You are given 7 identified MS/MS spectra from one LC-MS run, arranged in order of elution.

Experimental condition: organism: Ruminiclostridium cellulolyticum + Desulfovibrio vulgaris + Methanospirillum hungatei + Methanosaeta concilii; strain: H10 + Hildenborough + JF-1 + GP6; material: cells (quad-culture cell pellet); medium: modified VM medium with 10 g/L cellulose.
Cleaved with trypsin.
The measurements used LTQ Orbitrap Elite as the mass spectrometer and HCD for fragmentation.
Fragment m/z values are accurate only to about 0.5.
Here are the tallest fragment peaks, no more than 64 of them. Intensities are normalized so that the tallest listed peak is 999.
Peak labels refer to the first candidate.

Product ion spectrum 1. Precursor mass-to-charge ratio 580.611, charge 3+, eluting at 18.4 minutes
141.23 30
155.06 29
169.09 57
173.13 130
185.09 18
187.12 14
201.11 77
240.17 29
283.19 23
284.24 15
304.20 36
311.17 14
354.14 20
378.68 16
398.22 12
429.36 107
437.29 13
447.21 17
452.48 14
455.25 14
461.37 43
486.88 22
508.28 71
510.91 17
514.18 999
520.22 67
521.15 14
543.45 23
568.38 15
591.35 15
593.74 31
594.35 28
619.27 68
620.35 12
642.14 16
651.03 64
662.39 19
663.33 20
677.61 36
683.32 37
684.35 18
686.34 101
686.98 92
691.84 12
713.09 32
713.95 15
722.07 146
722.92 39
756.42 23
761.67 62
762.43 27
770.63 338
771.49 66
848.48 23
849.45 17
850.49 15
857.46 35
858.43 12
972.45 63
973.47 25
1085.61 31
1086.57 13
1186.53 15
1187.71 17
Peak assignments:
a2	173.13
b2	201.11
y2	304.20
y7^2	429.36
y8^2	486.88
y14^3	514.18
y4	520.22
y4 isotope	521.15
y9^2	543.45
y10^2	593.74
y5	619.27
y5 isotope	620.35
y11^2	651.03
y12^2	686.34
y13^2	722.07
y6	756.42
y14^2	770.63
y7	857.46
y7 isotope	858.43
y8	972.45
y8 isotope	973.47
y9	1085.61
y9 isotope	1086.57
Rank 1: AEPAANTIDTHVSEER - secure, 99%
Modifications: none

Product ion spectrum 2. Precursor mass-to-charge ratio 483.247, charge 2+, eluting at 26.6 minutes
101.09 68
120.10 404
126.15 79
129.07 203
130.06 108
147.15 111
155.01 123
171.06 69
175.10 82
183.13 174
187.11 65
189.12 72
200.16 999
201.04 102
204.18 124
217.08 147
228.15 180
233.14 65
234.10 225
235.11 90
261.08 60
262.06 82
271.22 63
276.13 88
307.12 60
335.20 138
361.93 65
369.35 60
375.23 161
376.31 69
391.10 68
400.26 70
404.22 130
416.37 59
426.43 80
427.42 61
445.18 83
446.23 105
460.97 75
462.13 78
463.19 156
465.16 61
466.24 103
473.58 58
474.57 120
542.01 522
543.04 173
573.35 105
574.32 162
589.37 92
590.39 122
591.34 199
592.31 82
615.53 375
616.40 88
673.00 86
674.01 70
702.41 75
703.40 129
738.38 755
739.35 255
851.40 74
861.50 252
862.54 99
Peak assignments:
imm. F	120.10
y1-18	129.07
y1	147.15
y2-17	187.11
a2	200.16
y2	204.18
b2	228.15
y3	335.20
b3	375.23
y7^2	426.43
y4-17	446.23
y4	463.19
y5-18	573.35
y5-17	574.32
y5	591.34
y5 isotope	592.31
y6	738.38
y6 isotope	739.35
y7	851.40
Rank 1: NLFQQMGK - secure, 99%
Modifications: none

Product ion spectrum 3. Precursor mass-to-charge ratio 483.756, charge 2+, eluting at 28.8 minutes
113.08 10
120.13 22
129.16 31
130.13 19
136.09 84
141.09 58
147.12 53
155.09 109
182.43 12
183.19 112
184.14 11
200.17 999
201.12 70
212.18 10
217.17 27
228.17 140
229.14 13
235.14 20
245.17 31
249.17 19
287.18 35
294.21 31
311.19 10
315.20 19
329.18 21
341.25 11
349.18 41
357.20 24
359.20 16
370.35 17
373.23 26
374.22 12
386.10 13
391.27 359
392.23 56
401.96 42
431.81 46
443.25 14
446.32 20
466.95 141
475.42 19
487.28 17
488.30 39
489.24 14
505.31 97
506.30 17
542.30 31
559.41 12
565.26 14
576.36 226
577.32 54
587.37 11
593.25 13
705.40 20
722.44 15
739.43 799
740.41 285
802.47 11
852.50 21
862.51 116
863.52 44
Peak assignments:
imm. F	120.13
y1-18	129.16
imm. Y	136.09
y1	147.12
a2	200.17
b2	228.17
y2	294.21
y3 or b3	391.27
y4-17	488.30
y4-17 isotope	489.24
y4	505.31
y4 isotope	506.30
y5 or b5	576.36
y6	739.43
y6 isotope	740.41
y7	852.50
Rank 1: NIYANPFK - secure, 99%
Modifications: none

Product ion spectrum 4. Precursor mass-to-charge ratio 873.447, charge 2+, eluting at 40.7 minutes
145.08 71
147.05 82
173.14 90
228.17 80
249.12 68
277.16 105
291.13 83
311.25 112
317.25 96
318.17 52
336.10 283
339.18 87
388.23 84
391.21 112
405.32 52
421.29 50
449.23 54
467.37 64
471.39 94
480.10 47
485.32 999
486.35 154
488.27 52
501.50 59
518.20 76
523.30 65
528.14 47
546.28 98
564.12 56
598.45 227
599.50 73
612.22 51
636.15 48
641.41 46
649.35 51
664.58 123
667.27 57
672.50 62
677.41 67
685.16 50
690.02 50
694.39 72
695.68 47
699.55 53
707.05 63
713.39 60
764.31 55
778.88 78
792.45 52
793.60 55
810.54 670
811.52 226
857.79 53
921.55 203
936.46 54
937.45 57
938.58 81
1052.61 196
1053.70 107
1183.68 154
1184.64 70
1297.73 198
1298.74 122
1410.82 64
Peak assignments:
a2	145.08
y1	147.05
b2	173.14
y3	317.25
b3	336.10
y4	388.23
a4	421.29
b4	449.23
y5-18	467.37
y5	485.32
y5 isotope	486.35
b5-17	546.28
y6	598.45
y6 isotope	599.50
y12^2	649.35
b6-17	677.41
b6	694.39
y7	713.39
y8-18	792.45
y8	810.54
y8 isotope	811.52
y9-17	921.55
b8	936.46
y9	938.58
y10	1052.61
y10 isotope	1053.70
y11	1183.68
y11 isotope	1184.64
y12	1297.73
y12 isotope	1298.74
y13	1410.82
Rank 1: TAYLNMNQPDIPAGLK - secure, 99%
Modifications: none

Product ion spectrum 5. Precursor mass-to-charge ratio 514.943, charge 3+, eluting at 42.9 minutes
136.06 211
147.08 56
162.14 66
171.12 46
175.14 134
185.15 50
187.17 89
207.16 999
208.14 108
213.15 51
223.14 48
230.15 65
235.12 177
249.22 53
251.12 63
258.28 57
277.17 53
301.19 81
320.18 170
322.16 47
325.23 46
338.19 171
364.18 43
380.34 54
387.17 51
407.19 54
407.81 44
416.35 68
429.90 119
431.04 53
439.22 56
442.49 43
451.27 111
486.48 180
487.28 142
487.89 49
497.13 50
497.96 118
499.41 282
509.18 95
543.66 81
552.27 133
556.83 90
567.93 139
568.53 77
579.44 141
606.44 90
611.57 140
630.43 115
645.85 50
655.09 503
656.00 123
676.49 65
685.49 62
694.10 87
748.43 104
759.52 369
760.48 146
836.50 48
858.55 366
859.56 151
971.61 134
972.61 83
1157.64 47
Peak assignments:
imm. Y	136.06
y1	175.14
a2	207.16
b2	235.12
y4^2	258.28
b3	322.16
y6^2	380.34
y3	416.35
y7^2	429.90
y8^2	486.48
precursor-18^3	509.18
y9^2	567.93
y10^2	611.57
y5	630.43
y11-18^2	645.85
y11^2	655.09
y6	759.52
y6 isotope	760.48
y7	858.55
y7 isotope	859.56
y8	971.61
y8 isotope	972.61
Rank 1: SFSSYLVEDVKIR - secure, 99%
Modifications: none

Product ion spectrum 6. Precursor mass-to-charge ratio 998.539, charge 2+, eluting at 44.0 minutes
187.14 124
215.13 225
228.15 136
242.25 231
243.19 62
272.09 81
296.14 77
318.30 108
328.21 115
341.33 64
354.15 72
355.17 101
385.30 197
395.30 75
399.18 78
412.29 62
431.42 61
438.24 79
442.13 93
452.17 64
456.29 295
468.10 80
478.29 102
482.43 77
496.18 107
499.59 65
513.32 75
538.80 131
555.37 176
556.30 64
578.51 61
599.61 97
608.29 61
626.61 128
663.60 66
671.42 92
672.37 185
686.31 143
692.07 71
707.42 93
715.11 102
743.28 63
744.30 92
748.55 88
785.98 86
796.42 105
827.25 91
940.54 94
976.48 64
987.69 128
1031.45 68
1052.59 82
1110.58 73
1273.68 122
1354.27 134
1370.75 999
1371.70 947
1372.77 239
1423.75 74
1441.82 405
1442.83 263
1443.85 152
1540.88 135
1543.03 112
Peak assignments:
a2 or y2-17	187.14
b2	215.13
y4	318.30
b3	328.21
y5	431.42
b4-18	438.24
b4	456.29
b5	555.37
b5 isotope	556.30
b6-18	608.29
b6	626.61
y7	672.37
y13	1273.68
y14	1370.75
y14 isotope	1371.70
y15-18	1423.75
y15	1441.82
y15 isotope	1442.83
y16	1540.88
Rank 1: TLLQVAPGDDTNVQILGGGK - probable, 90%
Modifications: none

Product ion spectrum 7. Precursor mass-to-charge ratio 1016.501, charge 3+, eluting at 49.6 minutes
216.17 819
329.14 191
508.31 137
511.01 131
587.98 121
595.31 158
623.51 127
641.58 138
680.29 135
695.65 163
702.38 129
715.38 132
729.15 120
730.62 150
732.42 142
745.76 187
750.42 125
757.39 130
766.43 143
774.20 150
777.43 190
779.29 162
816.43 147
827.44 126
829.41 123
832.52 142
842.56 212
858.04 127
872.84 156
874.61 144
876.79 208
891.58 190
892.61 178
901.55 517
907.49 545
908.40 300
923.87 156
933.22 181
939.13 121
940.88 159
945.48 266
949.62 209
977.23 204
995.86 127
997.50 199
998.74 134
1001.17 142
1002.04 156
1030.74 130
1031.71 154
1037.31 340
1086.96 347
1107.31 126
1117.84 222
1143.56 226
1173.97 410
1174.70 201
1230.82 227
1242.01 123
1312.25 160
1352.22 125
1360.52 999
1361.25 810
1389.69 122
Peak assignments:
b2	216.17
b3	329.14
y4	508.31
y5	595.31
y11^2	623.51
b6	702.38
y6-17	715.38
y6	732.42
b7	816.43
y25^3	907.49
y19^2	1031.71
y22^2	1173.97
y25^2	1360.52
a13	1389.69
Rank 1: TNLPYINGLSDQTLGQSDGLEVHSPYTK - probable, 90%
Modifications: none